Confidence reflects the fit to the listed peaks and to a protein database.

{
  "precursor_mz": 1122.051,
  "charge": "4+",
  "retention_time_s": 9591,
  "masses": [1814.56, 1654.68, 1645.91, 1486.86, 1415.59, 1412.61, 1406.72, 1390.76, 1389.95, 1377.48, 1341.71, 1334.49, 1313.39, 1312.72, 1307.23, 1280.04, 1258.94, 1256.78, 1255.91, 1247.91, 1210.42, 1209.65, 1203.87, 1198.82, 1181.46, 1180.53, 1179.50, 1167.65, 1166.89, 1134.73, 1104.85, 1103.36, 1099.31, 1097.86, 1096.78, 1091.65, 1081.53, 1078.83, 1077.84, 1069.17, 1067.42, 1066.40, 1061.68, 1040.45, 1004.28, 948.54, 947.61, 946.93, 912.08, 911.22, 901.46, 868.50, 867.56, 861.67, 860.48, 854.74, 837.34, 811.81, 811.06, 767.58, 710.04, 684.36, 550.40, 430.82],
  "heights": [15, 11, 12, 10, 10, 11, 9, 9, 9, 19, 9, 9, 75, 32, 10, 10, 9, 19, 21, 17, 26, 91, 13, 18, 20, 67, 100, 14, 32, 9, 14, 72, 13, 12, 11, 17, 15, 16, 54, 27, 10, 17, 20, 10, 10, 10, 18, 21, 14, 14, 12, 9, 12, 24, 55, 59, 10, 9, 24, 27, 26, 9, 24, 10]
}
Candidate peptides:
1. (+229.16)-SFC(+57.02)S(+79.97)QFLPEEQAEIDQLFDALSSDK(+229.16)NSPNVSSK(+229.16)	50%
2. (+229.16)-S(+79.97)FC(+57.02)SQFLPEEQAEIDQLFDALSSDK(+229.16)NSPNVSSK(+229.16)	45%
Protein match: MTOR-associated protein MEAK7 (MEAK7, Q6P9B6); Organism: Homo sapiens; Precursor neutral mass: 4484.175 Da
Peaks accounted for, assuming the first:
550.40	y(3)
860.48	y(6)
430.82	y(6) 2+
947.61	y(7)
1061.68	y(8)
710.04	y(9) 2+
767.58	y(10) 2+
811.06	y(11) 2+
854.74	y(12) 2+
911.22	y(13) 2+
1004.28	y(15) 2+
1077.84	y(16) 2+
1255.91	y(19) 2+
1412.61	y(22) 2+
1103.36	y(26) 3+
1066.40	b(6)
1179.50	b(7)
1166.89	b(17) 2+
1389.95	b(21) 2+
901.46	b(5)-H2O
1081.53	b(7)-H3PO4
1097.86	prec-H3PO4 4+
861.67	y(6) iso1
948.54	y(7) iso1
1067.42	b(6) iso1
1180.53	b(7) iso1

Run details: Derived from Homo sapiens. Sample conditions: fraction: 2. The proteins were cleaved with trypsin. The fragmentation method was CID, and the measurements were made on Orbitrap Fusion Lumos. The fragment scans are low resolution (about ±0.5 m/z).